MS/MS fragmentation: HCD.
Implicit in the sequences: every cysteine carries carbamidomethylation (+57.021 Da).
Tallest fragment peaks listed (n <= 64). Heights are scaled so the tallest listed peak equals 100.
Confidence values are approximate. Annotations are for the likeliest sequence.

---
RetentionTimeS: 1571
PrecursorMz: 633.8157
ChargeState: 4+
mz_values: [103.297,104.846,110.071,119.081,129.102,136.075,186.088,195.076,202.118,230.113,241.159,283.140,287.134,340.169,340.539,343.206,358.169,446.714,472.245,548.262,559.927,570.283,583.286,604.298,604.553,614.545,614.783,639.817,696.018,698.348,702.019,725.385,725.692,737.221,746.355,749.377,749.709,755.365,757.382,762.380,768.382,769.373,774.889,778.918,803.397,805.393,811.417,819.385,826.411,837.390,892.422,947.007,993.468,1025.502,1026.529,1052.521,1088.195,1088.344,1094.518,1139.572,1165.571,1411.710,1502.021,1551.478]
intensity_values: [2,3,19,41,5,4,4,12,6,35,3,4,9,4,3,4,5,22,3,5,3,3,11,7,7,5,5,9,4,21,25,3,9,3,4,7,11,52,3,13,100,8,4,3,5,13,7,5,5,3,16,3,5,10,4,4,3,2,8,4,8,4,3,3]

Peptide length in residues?
A total of 25 residues.

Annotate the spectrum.
y(3) +APR	343.21
y(4) +E	472.25
y(6) +PE	698.35
y(7) +G	755.37
y(8) +H	892.42
y(8)^2	446.71
y(9) +T	993.47
y(10) +T	1094.52
y(11) +A	1165.57
y(12)^2 +L	639.82
y(20)^2	1052.52
y(20)^3	702.02
y(21)^3 +A	725.69
y(22)^3 +A	749.38
y(23)^3 +G	768.38
b(2) +TQ	230.11
b(3) +G	287.13
b(4) +A	358.17
b(7) +APG	583.29
a(2)	202.12
QG internal	186.09
immonium H	110.07
y(22)^3 iso1	749.71

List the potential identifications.
TQGAAPGREDTGLLATTHGPEEAPR (prob. 0.99)

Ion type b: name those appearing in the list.
b2, b3, b4 and b7.

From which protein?
Perilipin-4 (PLIN4, Q96Q06), residues 1124 to 1148.

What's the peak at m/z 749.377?
That peak, m/z 749.377, is y(22)^3: the last 22 residues (AAPGREDTGLLATTHGPEEAPR), charge 3+.